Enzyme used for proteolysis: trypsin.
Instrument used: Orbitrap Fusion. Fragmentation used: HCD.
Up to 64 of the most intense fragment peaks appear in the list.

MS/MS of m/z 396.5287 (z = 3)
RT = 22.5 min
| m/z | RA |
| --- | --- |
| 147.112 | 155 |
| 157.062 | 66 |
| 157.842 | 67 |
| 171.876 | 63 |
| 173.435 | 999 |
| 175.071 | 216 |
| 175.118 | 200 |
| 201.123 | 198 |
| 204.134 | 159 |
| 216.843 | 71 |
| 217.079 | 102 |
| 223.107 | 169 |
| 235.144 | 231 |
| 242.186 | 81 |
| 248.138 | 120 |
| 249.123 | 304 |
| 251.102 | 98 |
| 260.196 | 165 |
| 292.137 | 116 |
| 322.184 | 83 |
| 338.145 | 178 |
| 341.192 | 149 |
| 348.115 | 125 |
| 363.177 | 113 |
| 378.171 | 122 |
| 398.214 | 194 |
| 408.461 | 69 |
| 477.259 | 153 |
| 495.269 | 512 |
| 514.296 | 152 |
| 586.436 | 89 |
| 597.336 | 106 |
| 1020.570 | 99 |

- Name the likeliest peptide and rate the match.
  DSYVDIPGHGK
Probability correct: 99%
Alternative assignments: -

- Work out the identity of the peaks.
  y1 (147.112) | a2 (175.071) | y2 (204.134) | y5(2+) (248.138) | internal-PGH (292.137) | y3 (341.192) | b3-H2O (348.115) | y4 (398.214) | y5 (495.269)

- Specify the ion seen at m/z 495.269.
  The peak at m/z 495.269 is assigned to y5, which represents the last 5 residues (PGHGK), charge 1+.

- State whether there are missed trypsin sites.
  No.

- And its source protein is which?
  Transcriptional regulator, LytR family (CD630_27660, Q183K3), residues 96 to 106.